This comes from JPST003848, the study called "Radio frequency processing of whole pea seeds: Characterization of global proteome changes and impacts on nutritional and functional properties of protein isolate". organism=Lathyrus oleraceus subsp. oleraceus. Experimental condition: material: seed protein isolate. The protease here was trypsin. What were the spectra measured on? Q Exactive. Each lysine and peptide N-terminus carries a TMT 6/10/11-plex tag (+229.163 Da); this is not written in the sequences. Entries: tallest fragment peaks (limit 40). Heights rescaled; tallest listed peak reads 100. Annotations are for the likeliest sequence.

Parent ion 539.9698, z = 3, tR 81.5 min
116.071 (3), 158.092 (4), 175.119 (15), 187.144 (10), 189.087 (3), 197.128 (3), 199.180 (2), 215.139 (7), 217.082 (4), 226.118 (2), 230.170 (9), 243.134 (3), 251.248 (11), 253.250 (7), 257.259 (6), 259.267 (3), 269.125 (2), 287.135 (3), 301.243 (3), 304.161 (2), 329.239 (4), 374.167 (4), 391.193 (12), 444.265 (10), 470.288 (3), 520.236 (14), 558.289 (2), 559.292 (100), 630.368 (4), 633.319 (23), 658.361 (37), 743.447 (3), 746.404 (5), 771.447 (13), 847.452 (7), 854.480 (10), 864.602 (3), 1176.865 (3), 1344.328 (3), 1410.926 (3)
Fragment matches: y1 at 175.119; y2 at 304.161; y3 at 391.193; y4 at 520.236; y5 at 633.319; y6 at 746.404; y7 at 847.452; b1 at 329.239; b2 at 444.265; b3 at 559.292; b4 at 658.361; b5 at 771.447; y1-NH3 at 158.092; y2-NH3 at 287.135; y3-NH3 at 374.167; b6-H2O at 854.480; a1 at 301.243; a4 at 630.368; a5 at 743.447; internal LT-CO at 187.144; internal ES-CO at 189.087; internal LT-H2O at 197.128; internal LT at 215.139; internal ES at 217.082; internal LE at 243.134; tag ion at 230.170
Ranked matches:
1. VDDVLTLLESER - 99%
Elemental formula: C67[13C]4H121N16[15N]O25
Calculated monoisotopic mass: 1616.8824 Da
Precursor error: +3.2 ppm
Share of listed intensity explained: 85%
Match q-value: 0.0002